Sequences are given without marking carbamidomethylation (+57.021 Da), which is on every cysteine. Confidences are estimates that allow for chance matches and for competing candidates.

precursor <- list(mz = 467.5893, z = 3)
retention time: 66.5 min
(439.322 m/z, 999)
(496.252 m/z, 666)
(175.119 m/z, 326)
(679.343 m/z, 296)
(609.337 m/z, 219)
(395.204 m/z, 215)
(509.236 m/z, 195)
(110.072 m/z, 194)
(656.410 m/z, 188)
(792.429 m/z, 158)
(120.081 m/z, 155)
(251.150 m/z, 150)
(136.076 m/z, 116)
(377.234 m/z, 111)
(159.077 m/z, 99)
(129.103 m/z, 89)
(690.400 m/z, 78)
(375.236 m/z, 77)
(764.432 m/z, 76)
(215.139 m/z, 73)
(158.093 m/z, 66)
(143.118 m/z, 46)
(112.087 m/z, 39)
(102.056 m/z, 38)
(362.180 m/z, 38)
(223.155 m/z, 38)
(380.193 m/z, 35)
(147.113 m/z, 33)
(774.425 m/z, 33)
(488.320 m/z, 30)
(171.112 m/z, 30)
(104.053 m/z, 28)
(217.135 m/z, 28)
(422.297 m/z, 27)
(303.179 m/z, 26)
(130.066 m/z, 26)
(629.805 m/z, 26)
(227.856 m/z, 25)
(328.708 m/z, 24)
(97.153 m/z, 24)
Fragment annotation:
175.119 y(1) +R
395.204 y(3) +GY
496.252 y(4) +T
609.337 y(5) +I
251.150 b(2) +HL
380.193 b(3) +E
509.236 b(4) +E
679.343 b(6) +IG
792.429 b(7) +L
158.093 y(1)-NH3
362.180 b(3)-H2O
223.155 a(2)
764.432 a(7)
143.118 int. IG-CO
159.077 int. TG
171.112 int. IG
215.139 int. IT
102.056 E immonium
110.072 H immonium
112.087 R-NH3 immonium
136.076 Y immonium
Assignment: HLEEIGLITGYR
ID confidence: 0.99
Modified residues: none; Molecular formula: C63H101N17O19; Calculated mass: 1399.7460 Da; Explained intensity: 61%; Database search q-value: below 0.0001; Protein match: Transcriptional regulator, AsnC family (Pden_0942, A1B0K9); Location: 44-55; Species: Paracoccus denitrificans; Precursor neutral mass: 1399.746 Da; Order taken from the database: H1-L2, I5-G6, G10-Y11

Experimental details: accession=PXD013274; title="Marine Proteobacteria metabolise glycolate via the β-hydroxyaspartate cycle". The analysed material came from Paracoccus denitrificans PD1222. Peptides were produced with trypsin as the protease. The measurements were made on Q Exactive.